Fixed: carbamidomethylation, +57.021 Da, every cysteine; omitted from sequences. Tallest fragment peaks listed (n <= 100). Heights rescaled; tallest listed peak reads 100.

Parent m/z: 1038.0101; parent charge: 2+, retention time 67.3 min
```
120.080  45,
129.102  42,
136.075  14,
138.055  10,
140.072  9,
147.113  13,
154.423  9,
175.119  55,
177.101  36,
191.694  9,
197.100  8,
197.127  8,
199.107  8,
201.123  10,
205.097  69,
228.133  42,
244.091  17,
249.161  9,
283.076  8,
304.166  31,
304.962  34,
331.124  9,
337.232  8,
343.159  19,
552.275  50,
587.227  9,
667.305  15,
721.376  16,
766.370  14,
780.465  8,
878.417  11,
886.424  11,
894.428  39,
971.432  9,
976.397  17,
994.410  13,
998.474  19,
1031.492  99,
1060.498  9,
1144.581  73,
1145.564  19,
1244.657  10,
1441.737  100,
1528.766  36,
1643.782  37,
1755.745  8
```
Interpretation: GFVQDSPTVIHQVDETFR
Probability correct: 0.99
PTMs: none; Molecular formula: C92H139N25O30; Precursor error: -3.0 ppm; Share of listed intensity explained: 73%; Bond coverage: 12 of 17; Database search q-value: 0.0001; Protein match: Protein OSCP1 (Oscp1, Q8BHW2); Species: Mus musculus; Measured neutral mass: 2074.006 Da; Residues whose order the peaks leave open: G1-F2, P7-V9, E15-F17
Fragment matches: {"175.119": "y(1)", "552.275": "y(4)", "667.305": "y(5)", "766.370": "y(6)", "894.428": "y(7)", "1031.492": "y(8)", "1144.581": "y(9)", "1441.737": "y(12)", "721.376": "y(12)++", "1528.766": "y(13)", "1643.782": "y(14)", "886.424": "y(15)++", "205.097": "b(2)", "304.166": "b(3)", "177.101": "a(2)", "199.107": "int PT", "201.123": "int TV", "228.133": "int VQ", "244.091": "int QD", "331.124": "int QDS", "343.159": "int VQD", "120.080": "imm. F"}

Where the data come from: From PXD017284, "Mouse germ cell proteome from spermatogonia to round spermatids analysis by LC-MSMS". The sample analysed here came from Mus musculus. Conditions of this sample: material: male germ cells; fraction: fraction 2. Peptides were produced with trypsin as the protease. MS/MS on Q Exactive HF, fragmentation by HCD.